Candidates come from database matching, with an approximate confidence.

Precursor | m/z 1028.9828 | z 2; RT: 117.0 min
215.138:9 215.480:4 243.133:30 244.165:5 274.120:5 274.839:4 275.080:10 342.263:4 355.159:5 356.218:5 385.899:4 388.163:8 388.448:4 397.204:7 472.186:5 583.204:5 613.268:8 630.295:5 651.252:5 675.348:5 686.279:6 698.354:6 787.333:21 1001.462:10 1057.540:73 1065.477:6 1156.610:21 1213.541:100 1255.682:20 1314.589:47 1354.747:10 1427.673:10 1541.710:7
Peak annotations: -
ID: none found
Observed mass: 2055.951 Da

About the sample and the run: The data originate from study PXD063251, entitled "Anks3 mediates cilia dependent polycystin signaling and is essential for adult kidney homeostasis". The sample was obtained from Mus musculus. For digestion, trypsin was used. For these measurements the instrument was Q Exactive Plus.